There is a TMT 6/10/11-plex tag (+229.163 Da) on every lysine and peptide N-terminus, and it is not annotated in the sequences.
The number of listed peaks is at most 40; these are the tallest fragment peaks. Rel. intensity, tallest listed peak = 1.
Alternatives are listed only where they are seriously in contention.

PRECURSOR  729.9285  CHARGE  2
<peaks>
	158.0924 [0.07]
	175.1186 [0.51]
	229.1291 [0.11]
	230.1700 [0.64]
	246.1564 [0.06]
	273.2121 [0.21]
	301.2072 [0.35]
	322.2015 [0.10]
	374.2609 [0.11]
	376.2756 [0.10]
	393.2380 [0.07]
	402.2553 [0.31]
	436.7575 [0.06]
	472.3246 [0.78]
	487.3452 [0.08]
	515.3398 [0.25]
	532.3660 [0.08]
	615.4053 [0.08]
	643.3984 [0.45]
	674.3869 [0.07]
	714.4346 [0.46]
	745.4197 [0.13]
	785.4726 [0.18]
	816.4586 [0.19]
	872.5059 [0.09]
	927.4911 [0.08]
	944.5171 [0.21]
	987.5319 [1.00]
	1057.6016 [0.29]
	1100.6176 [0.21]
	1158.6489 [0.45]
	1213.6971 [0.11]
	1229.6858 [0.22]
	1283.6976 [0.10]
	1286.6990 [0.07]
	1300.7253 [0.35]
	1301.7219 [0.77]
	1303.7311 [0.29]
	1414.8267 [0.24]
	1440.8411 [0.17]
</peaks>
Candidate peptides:
1. ATLQAASDILAR (0.99)
Precursor error: +1.3 ppm | Intensity explained: 74% | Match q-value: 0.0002 | From protein: Laminin subunit alpha-5 (LAMA5, A0A8C0Z4K3) | Protein positions: 2302-2313
Interpreted peaks: 158.0924 (y1-NH3+), 175.1186 (y1+), 229.1291 (y2-NH3+), 230.1700 (tag ion), 246.1564 (y2+), 273.2121 (a1+), 301.2072 (b1+), 374.2609 (a2+), 402.2553 (b2+), 472.3246 (y4+), 487.3452 (a3+), 515.3398 (b3+), 615.4053 (a4+), 643.3984 (b4+), 674.3869 (y6+), 714.4346 (b5+), 745.4197 (y7+), 785.4726 (b6+), 816.4586 (y8+), 872.5059 (b7+), 927.4911 (y9-NH3+), 944.5171 (y9+), 987.5319 (b8+), 1057.6016 (y10+), 1100.6176 (b9+), 1158.6489 (y11+), 1213.6971 (b10+)

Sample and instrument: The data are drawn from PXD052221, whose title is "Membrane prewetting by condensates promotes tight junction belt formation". Taxonomy: Canis lupus familiaris. Sample details: strain: MDCK-II. Proteins were proteolysed with trypsin. MS/MS acquired on Orbitrap Fusion Lumos.